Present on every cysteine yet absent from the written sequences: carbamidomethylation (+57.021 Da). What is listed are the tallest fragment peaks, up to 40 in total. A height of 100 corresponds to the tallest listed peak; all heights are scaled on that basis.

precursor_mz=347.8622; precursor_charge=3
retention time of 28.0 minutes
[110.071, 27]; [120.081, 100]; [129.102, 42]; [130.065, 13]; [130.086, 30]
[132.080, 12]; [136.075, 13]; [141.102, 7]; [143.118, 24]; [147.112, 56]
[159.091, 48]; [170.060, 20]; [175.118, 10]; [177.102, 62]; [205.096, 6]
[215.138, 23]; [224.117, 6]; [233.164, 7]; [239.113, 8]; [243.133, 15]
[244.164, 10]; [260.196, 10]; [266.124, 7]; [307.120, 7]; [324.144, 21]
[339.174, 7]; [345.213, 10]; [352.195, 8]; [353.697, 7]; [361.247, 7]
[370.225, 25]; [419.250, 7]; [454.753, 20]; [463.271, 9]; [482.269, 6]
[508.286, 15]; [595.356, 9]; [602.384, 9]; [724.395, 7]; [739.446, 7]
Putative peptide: GFLEIHTPK [99%]
Mods: none | Theoretical neutral mass: 1040.5655 Da | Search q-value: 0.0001 | Observed mass: 1040.565 Da | Residues whose order the peaks leave open: G1-F2
Peaks accounted for: [(120.08, "Imm-F"), (177.10, "a2"), (147.11, "y1"), (129.10, "y1-H2O"), (130.09, "y1-NH3"), (110.07, "Imm-H"), (215.14, "LE-CO internal"), (243.13, "LE internal"), (345.21, "y3"), (244.16, "y2"), (595.36, "y5"), (352.20, "IHT internal"), (239.11, "HT internal"), (419.25, "y7^2"), (353.70, "y6-H2O^2"), (724.40, "y6"), (205.10, "b2"), (482.27, "y4")]

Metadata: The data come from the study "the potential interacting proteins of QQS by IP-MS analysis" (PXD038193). The material is from Arabidopsis thaliana. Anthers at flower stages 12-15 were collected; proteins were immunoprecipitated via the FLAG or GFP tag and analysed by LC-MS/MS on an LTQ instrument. Sample details: material: anthers; time: flower stage 12-15; genotype: QQS overexpression (35S:QQS-GFP); extract: anti-GFP immunoprecipitation. Proteolytic enzyme: trypsin. Mass spectrometer LTQ, fragmentation HCD.